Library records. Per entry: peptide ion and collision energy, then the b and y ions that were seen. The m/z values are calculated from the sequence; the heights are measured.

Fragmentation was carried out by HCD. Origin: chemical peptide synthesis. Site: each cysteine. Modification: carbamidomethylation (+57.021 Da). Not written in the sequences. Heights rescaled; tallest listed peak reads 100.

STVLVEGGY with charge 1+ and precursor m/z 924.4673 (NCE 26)
<pre>
182.081[3] (y1+),
189.087[1] (b2+),
239.103[4] (y2+),
288.155[37] (b3+),
296.124[9] (y3+),
401.239[100] (b4+),
425.167[15] (y4+),
500.308[50] (b5+),
524.235[26] (y5+),
629.350[16] (b6+),
637.319[15] (y6+),
686.372[7] (b7+),
736.388[4] (y7+),
743.393[8] (b8+)
</pre>

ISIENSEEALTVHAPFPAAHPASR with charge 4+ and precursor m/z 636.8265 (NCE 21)
<pre>
201.123[38] (b2+),
443.250[12] (b4+),
629.826[25] (y12++),
634.327[25] (y18+++),
663.338[38] (y19+++),
701.352[75] (y20+++),
744.366[100] (y21+++),
782.061[75] (y22+++),
811.072[62] (y23+++)
</pre>

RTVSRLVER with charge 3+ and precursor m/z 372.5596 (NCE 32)
<pre>
175.119[83] (y1+),
202.119[4] (y3++),
258.156[15] (b2+),
258.661[2] (y4++),
300.682[31] (b5++),
304.162[32] (y2+),
336.711[3] (y5++),
357.224[41] (b3+),
380.227[11] (y6++),
403.230[63] (y3+),
406.759[18] (b7++),
429.761[24] (y7++),
444.257[24] (b4+),
471.280[35] (b8++),
480.285[100] (y8++),
516.314[58] (y4+)
</pre>

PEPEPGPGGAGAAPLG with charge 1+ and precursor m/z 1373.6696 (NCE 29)
<pre>
227.103[3] (b2+),
453.198[2] (b4+),
550.251[3] (b5+),
767.405[15] (y10+),
818.368[5] (b9+),
889.405[14] (b10+),
921.479[100] (y12+),
946.427[4] (b11+),
1017.464[16] (b12+),
1050.521[2] (y13+),
1088.501[47] (b13+),
1147.574[58] (y14+),
1185.553[3] (b14+),
1298.638[7] (b15+)
</pre>

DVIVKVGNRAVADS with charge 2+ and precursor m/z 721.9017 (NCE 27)
<pre>
215.103[40] (b2+),
221.077[4] (y2+),
292.114[2] (y3+),
328.187[100] (b3+),
391.182[2] (y4+),
427.255[38] (b4+),
462.219[2] (y5+),
491.296[2] (b9++),
508.778[32] (y10++),
526.814[5] (b10++),
555.350[4] (b5+),
558.312[43] (y11++),
576.348[38] (b11++),
611.867[23] (b12++),
614.854[46] (y12++),
618.321[2] (y6+),
654.419[32] (b6+),
664.388[22] (y13++),
669.380[100] (b13++),
711.440[4] (b7+),
732.363[9] (y7+),
789.385[71] (y8+),
888.453[71] (y9+),
981.584[3] (b9+),
1016.548[59] (y10+),
1052.621[3] (b10+),
1115.617[31] (y11+),
1151.690[2] (b11+),
1222.727[2] (b12+),
1228.701[5] (y12+)
</pre>

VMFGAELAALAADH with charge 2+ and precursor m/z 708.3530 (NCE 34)
<pre>
156.077[88] (y1+),
231.116[100] (b2+),
271.104[60] (y2+),
342.141[59] (y3+),
378.185[4] (b3+),
413.178[90] (y4+),
435.206[7] (b4+),
506.243[3] (b5+),
526.262[52] (y5+),
593.299[3] (y12++),
597.299[68] (y6+),
635.286[4] (b6+),
668.336[82] (y7+),
781.420[47] (y8+),
910.463[30] (y9+),
981.500[16] (y10+),
1038.521[52] (y11+),
1185.590[42] (y12+),
1316.630[3] (y13+)
</pre>